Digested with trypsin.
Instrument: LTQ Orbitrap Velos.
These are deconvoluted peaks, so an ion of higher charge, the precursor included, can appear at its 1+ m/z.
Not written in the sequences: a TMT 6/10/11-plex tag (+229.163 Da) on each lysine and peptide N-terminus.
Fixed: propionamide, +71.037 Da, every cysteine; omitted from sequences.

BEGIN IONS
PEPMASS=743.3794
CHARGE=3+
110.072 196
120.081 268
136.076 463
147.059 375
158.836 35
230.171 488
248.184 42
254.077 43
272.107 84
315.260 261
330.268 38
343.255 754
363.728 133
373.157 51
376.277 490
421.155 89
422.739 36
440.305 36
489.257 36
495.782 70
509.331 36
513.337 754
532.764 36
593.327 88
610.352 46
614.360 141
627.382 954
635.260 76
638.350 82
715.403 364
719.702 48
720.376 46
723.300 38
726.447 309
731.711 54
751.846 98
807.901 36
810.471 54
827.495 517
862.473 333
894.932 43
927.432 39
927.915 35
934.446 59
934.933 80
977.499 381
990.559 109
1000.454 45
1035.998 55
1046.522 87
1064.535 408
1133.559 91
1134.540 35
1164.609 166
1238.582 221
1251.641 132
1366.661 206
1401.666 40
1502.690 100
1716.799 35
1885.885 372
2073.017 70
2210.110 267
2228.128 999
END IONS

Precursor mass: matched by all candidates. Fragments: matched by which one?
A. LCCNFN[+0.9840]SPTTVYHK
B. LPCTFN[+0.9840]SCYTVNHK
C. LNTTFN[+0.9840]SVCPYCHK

B
Matched fragment ions of the b and y series: 4 for A, 22 for B and 4 for C.

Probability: 0.99
What each peak is:
m/z 110.072: imm H
m/z 120.081: imm F
m/z 136.076: imm Y
m/z 230.171: intact tag
m/z 272.107: internal PC
m/z 315.260: a1+
m/z 343.255: b1+
m/z 363.728: y4++
m/z 373.157: internal PCT
m/z 376.277: y1+
m/z 440.305: b2+
m/z 495.782: y6++
m/z 513.337: y2+
m/z 610.352: y3-NH3+
m/z 614.360: b3+
m/z 627.382: y3+
m/z 715.403: b4+
m/z 726.447: y4+
m/z 807.901: y11++
m/z 810.471: y5-NH3+
m/z 827.495: y5+
m/z 862.473: b5+
m/z 934.446: y13-H2O++
m/z 934.933: y13-NH3++
m/z 977.499: b6+
m/z 990.559: y6+
m/z 1046.522: b7-H2O+
m/z 1064.535: b7+
m/z 1164.609: y7+
m/z 1238.582: b8+
m/z 1251.641: y8+
m/z 1366.661: y9+
m/z 1502.690: b10+
m/z 1885.885: y13+
m/z 2228.128: parent+